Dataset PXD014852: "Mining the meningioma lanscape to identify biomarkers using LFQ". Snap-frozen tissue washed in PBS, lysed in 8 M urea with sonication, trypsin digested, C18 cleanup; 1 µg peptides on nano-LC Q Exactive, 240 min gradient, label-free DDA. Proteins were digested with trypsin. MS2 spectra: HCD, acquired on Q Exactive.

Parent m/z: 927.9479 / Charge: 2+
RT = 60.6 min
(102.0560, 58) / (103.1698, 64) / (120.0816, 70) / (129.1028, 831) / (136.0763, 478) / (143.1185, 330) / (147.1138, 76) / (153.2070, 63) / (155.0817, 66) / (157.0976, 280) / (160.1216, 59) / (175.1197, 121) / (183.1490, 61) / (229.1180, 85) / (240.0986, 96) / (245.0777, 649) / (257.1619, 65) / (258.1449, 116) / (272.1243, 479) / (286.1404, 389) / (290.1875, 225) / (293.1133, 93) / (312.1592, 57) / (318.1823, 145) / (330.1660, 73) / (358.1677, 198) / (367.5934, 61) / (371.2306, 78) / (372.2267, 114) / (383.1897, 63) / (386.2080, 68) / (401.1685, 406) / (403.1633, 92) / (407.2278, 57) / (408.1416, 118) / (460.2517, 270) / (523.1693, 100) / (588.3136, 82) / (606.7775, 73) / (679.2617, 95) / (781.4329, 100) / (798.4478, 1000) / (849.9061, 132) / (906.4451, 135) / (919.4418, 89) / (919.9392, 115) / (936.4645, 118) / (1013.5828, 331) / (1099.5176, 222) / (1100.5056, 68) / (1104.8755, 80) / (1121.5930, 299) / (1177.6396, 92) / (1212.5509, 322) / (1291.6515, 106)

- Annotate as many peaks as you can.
  102.0560,E immonium
129.1028,a1
136.0763,Y immonium
147.1138,y1
157.0976,b1
245.0777,DE internal
257.1619,y2-18
258.1449,y2-17
272.1243,b2
293.1133,EY internal
386.2080,y3-17
401.1685,b3
408.1416,DEY internal
460.2517,y4
523.1693,DEYD internal
588.3136,y5
679.2617,b5
781.4329,y7-17
798.4478,y7
849.9061,y14(2+)
919.4418,parent-17(2+)
919.9392,parent-17(2+) M+1
1013.5828,y9
1291.6515,y11

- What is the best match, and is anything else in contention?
  [Carbamyl]-IDEYDYSKPIQGQQK
Estimated probability: 90%
Close rivals: none found

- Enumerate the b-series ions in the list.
  b1, b2, b3 and b5.

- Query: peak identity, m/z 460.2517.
  The signal at m/z 460.2517 is annotated y4: the last 4 residues (GQQK), charge 1+.

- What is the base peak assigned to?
  The ion y7 gives the peak at m/z 798.4478; it corresponds to the last 7 residues (PIQGQQK), charge 1+.

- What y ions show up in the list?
  y1, y4, y5, y7, y9, y11 and y14.